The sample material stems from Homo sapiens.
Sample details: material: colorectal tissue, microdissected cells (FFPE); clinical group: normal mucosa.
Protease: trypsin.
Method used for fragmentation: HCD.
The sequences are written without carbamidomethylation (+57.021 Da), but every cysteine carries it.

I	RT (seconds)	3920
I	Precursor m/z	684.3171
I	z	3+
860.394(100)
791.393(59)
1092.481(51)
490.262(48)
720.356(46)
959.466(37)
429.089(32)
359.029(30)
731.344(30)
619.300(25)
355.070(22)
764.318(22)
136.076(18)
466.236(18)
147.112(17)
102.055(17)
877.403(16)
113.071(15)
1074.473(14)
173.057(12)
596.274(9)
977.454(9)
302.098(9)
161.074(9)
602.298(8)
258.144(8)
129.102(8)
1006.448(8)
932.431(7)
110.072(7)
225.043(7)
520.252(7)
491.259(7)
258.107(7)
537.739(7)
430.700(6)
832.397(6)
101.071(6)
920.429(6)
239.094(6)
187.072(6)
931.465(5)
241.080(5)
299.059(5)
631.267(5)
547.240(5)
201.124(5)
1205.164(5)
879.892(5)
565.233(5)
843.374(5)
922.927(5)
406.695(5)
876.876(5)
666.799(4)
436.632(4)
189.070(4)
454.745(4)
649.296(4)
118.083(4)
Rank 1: GMSRLGEEVN(deam)GEATESQQK (99%)
Modified residues: deamidation on N10
Calculated mass: 2049.9273 Da
Explained intensity: 67%
Bonds covered: 12 of 18
Protein match: Exonuclease 3'-5' domain-containing protein 2 (EXD2, Q9NVH0)
Position in protein: 296-314
Organism: Homo sapiens
Order not shown by the fragments: G1-M2, S3-G6, S16-Q18
Interpreted peaks: Imm-Q = 101.071, Imm-E = 102.055, y1-H2O = 129.102, y1 = 147.112, a2 = 161.074, internal-N(deam)G = 173.057, internal-GE = 187.072, b2 = 189.070, internal-GEA = 258.107, y2-NH3 = 258.144, internal-N(deam)GE = 302.098, b8²⁺ = 430.700, y4 = 490.262, b10²⁺ = 537.739, y11²⁺ = 596.274, b6 = 602.298, y5 = 619.300, y6 = 720.356, b7 = 731.344, y7 = 791.393, a8 = 832.397, b8-NH3 = 843.374, b8 = 860.394, b17-H2O²⁺ = 879.892, y8 = 920.429, y17-H2O²⁺ = 922.927, a9 = 931.465, b9 = 959.466, y9 = 977.454, b10 = 1074.473, y10 = 1092.481